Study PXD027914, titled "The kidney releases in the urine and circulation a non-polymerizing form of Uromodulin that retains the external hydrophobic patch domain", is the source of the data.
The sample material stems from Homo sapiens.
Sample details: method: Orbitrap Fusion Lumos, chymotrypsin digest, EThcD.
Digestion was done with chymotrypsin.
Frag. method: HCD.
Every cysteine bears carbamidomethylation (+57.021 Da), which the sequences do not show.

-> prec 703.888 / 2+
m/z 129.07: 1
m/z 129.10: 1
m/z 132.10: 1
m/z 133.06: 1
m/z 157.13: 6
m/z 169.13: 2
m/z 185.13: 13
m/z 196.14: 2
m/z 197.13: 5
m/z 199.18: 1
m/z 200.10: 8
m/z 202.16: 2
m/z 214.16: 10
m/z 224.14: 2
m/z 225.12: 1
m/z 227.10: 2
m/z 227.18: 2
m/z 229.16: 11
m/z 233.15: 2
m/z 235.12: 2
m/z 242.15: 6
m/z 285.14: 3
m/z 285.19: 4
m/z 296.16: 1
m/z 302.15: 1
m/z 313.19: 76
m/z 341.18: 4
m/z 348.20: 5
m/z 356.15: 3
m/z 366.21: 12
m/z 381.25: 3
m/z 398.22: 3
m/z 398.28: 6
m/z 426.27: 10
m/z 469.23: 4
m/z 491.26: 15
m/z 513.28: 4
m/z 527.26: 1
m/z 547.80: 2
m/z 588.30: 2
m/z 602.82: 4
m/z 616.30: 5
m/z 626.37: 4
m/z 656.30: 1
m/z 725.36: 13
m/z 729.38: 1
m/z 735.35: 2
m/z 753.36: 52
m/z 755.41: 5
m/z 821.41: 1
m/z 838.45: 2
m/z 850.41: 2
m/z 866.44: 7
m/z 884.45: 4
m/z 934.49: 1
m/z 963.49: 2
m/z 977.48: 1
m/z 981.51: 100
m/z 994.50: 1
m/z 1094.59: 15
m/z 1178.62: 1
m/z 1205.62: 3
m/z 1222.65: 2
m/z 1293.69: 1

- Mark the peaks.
  132.10 -> y1; 157.13 -> a2; 185.13 -> b2; 200.10 -> internal AQ; 214.16 -> internal QL-CO; 227.10 -> internal PE; 229.16 -> y2; 235.12 -> internal HP; 242.15 -> internal QL; 285.14 -> internal FH; 285.19 -> a3; 296.16 -> b3-NH3; 313.19 -> b3; 348.20 -> y3-H2O; 356.15 -> internal PEE; 366.21 -> y3; 398.22 -> internal LFH; 398.28 -> a4; 426.27 -> b4; 469.23 -> internal LPEE; 491.26 -> y8^2; 513.28 -> y4; 527.26 -> internal ELFH; 547.80 -> y9^2; 602.82 -> y10-H2O^2; 616.30 -> internal PEELF; 626.37 -> y5; 753.36 -> internal PEELFH; 755.41 -> y6; 866.44 -> y7-H2O; 884.45 -> y7; 963.49 -> y8-H2O; 981.51 -> y8; 1094.59 -> y9; 1178.62 -> b10; 1205.62 -> y10-NH3; 1222.65 -> y10; 1293.69 -> y11

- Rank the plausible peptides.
    LAQLPEELFHPL, 99%

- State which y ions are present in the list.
  y1, y2, y3, y4, y5, y6, y7, y8, y9, y10 and y11.